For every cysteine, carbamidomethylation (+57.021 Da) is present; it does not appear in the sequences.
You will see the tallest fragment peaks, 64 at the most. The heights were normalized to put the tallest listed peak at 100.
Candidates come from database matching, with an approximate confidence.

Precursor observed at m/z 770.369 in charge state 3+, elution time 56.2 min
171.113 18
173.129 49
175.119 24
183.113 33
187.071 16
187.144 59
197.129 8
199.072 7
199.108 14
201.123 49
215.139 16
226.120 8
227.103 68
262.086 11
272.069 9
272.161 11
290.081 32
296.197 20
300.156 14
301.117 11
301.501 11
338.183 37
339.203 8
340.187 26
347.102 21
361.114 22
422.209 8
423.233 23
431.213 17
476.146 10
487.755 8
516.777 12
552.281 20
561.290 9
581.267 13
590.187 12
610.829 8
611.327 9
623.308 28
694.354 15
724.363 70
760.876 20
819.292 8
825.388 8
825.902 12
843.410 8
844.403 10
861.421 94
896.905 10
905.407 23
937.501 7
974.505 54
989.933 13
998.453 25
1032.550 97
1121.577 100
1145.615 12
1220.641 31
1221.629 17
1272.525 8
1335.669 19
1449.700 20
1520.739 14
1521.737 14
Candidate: VTIGECEANDVFLHTAETFR
ID confidence: 99%
Mods: only the fixed ones
Calculated monoisotopic mass: 2308.0794 Da
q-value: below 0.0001
Protein match: Aromatic amino acid aminotransferase (hisC, A0ABY6I8B5)
Residues: 337-356
Residues whose order the peaks leave open: V1-T2, G4-E5, C6-E7, T18-F19
Assignments: y9+ = 1121.577; y7+ = 861.421; y6+ = 724.363; int(TI-CO) = 187.144; y8+ = 974.505; b2+ = 201.123; a2+ = 173.129; b2-H2O+ = 183.113; int(EC) = 290.081; y10+ = 1220.641; y5+ = 623.308; y17++ = 998.453; y1+ = 175.119; y3+ = 423.233; y15++ = 905.407; int(GEC) = 347.102; y4+ = 552.281; y12+ = 1449.700; b3-H2O+ = 296.197; y13++ = 760.876; y11+ = 1335.669; int(IG) = 171.113; y7++ = 431.213; int(TI) = 215.139; int(GE) = 187.071; y13+ M+1 = 1521.737; int(IGE) = 300.156; y13+ = 1520.739; y17-NH3++ = 989.933; int(AND) = 301.117; int(TIG) = 272.161; int(EC-CO) = 262.086; int(GECE) = 476.146; y15-NH3++ = 896.905; y7-NH3+ = 844.403; y10++ M+1 = 611.327; y9++ = 561.290; int(EC-H2O) = 272.069; y7-H2O++ = 422.209; y8++ = 487.755; int(TI-H2O) = 197.129; y10++ = 610.829; y7-H2O+ = 843.410

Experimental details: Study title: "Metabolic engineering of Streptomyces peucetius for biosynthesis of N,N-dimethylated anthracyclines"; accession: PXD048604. Taxon: Streptomyces peucetius subsp. caesius. Digested with trypsin. The instrument in this experiment was Q Exactive HF; ions were fragmented by HCD.